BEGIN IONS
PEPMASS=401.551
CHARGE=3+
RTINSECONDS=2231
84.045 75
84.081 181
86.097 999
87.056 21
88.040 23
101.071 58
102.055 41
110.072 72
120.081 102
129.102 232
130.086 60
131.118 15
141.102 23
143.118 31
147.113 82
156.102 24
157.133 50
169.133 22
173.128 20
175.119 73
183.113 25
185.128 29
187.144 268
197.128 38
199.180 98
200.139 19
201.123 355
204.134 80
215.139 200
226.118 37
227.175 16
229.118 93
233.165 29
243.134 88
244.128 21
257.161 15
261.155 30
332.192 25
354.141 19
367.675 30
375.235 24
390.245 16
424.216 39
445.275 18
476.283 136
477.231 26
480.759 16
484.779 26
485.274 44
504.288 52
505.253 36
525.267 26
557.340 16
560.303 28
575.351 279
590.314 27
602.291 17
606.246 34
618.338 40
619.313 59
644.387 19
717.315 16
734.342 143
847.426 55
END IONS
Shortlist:
1. LELLDDNSRK, probability 0.99
Calculated mass: 1201.6303 Da
Bond coverage: 7 of 9
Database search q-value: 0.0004
Protein match: Clathrin light chain (clta, A0A8C4GHV0)
Position in protein: 105-114
Measured neutral mass: 1201.631 Da
Order taken from the database: L1-E2, S8-R9
Labelled peaks: immonium L/I = 86.097; y1-H2O = 129.102; a2 = 215.139; immonium K-NH3 = 84.081; y6 = 734.342; b2 = 243.134; y1 = 147.113; immonium E-H2O = 84.045; y1-NH3 = 130.086; y5 = 619.313; y7 = 847.426; y4 = 504.288; immonium E = 102.055; y7(2+) = 424.216; y6(2+) = 367.675; immonium D = 88.040; immonium N = 87.056; y5-NH3 = 602.291; y6-NH3 = 717.315; y8(2+) = 480.759; y3 = 390.245

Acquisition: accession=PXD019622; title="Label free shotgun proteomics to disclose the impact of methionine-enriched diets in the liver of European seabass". Source organism: Dicentrarchus labrax. Sample details: material: liver; time: 85 days of feeding. Proteolytic enzyme: trypsin. These spectra were measured on Q Exactive.